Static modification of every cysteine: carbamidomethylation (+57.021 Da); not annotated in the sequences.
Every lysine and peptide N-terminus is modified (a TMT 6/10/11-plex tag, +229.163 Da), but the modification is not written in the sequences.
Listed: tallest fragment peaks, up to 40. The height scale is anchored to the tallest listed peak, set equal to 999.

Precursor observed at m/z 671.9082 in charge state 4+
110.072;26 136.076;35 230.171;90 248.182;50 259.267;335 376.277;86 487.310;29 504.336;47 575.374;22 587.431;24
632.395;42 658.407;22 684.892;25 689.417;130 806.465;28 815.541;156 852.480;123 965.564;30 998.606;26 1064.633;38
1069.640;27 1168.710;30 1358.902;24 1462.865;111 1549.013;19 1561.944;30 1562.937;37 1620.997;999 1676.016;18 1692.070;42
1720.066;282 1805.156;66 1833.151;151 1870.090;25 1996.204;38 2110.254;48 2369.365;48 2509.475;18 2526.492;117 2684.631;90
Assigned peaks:
376.277  y1 +K
504.336  y2 +Q
575.374  y3 +A
632.395  y4 +G
689.417  y5 +G
852.480  y6 +Y
965.564  y7 +I
1064.633  y8 +V
1870.090  y13
587.431  b1 +K
815.541  b3 +ID
1358.902  b6 +VSK
1620.997  b8 +FD
1720.066  b9 +V
1833.151  b10 +I
1996.204  b11 +Y
998.606  b11^2+
2110.254  b13 +GG
487.310  y2-NH3
1692.070  a9
1805.156  a10
2684.631  precursor
136.076  imm(Y)
230.171  intact tag
Peptide: KIDVSKFDVIYGGAQK (0.99)
Elemental formula: C113[13C]16H210N24[15N]4O32
Calculated mass: 2683.6084 Da
Bonds covered: 11 of 15
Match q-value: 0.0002
Protein: Phosphoserine aminotransferase (serC, P80862)
Taxon: Bacillus subtilis
Residues the ladder does not order: I2-D3, V4-K6, F7-D8

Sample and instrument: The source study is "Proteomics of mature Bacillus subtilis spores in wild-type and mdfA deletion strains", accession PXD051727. organism=Bacillus subtilis PY79. Sample details: strain: PY79; material: mature spores; extract: high pH reversed-phase peptide fraction; fraction: 7. The enzyme used for digestion was trypsin. Data acquired on Orbitrap Fusion.